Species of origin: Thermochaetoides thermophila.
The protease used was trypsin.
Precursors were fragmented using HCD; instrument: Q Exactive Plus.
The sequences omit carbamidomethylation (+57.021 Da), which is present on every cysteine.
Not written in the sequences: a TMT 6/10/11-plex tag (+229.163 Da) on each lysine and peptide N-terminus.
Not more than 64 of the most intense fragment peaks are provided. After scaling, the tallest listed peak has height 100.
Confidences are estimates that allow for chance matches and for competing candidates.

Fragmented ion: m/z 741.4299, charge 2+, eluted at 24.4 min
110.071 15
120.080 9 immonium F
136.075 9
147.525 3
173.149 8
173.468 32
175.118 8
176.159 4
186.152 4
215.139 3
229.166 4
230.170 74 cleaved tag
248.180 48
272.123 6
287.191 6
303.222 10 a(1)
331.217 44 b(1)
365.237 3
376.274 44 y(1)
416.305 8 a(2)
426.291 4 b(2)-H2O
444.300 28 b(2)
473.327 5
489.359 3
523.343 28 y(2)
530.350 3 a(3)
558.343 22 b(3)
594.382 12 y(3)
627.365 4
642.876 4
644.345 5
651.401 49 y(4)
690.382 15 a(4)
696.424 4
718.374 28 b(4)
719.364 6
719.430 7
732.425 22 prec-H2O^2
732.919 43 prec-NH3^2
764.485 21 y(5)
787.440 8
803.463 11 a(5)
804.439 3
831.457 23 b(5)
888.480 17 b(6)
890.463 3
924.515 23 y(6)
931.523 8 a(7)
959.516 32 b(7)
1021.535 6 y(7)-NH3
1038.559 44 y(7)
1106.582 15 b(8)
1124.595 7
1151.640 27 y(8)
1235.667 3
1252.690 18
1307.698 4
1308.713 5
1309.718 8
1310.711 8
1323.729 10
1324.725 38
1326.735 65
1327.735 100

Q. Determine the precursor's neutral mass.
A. Neutral mass = 2 × (m/z − 1.00728) = 1480.845 Da.

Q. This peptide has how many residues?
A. Length: 9 residues.

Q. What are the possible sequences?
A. TINCLGAFK (0.99)

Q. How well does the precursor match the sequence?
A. Expected m/z 741.4312; deviation -1.7 ppm.